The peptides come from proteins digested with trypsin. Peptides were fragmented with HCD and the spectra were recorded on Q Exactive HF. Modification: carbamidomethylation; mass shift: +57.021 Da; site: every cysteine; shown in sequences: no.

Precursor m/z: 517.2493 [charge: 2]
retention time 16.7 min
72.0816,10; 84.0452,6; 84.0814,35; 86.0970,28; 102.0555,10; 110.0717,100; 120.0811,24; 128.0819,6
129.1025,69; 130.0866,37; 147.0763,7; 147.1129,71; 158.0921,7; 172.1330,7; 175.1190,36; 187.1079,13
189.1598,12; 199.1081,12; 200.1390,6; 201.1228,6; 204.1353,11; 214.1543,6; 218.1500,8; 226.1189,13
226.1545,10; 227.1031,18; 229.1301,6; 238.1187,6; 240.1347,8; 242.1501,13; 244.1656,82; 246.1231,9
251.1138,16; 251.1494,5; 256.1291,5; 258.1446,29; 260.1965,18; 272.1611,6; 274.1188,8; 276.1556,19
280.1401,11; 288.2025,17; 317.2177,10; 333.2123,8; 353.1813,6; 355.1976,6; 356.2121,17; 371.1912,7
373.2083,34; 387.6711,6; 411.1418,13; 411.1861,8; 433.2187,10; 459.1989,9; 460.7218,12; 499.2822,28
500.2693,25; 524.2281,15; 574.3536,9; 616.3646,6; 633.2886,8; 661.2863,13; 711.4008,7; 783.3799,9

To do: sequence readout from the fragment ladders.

The uncharged mass of the precursor at m/z 517.2493 (2+) is 1032.484 Da.

For the y series, read from the C-terminus and start from water plus a proton (19.018):
y1 147.1129: +128.0951 = K
y2 276.1556: +129.0427 = E
y3 373.2083: +97.0527 = P
y(n) 783.3799: +410.1716 = unidentified residues
Going from the last y ion to the whole peptide (MH+): 250.11 = tentatively S + Y, order unknown

The b series is read from the N-terminus and starts from a proton (1.007):
b2 251.1138: +250.1065 = tentatively S + Y, order unknown
b3 411.1418: +160.0280 = C(+57.02)
b4 524.2281: +113.0863 = L/I
b5 661.2863: +137.0582 = H
Beyond the last b ion, up to the whole peptide (MH+, less water): 354.19 = unidentified residues

Together the steps give {250.1065}CLHPEK, with each open stretch written as its mass. Mass does not tell L from I, so L stands for either.

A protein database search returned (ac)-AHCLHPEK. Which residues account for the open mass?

250.1065 Da is (ac)-AH, whose residues add up to 250.107.
Total: 1032.481 Da calculated, 1032.484 Da from the precursor.

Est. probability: 0.99
Assigned peaks:
* 84.0452 = imm(E-H2O)
* 84.0814 = imm(K-NH3)
* 86.0970 = imm(L/I)
* 102.0555 = imm(E)
* 110.0717 = imm(H)
* 129.1025 = y1-H2O
* 130.0866 = y1-NH3
* 147.1129 = y1
* 251.1138 = b2
* 258.1446 = y2-H2O
* 276.1556 = y2
* 355.1976 = y3-H2O
* 373.2083 = y3
* 411.1418 = b3
* 460.7218 = y7(2+)
* 524.2281 = b4
* 633.2886 = a5
* 661.2863 = b5
* 783.3799 = y6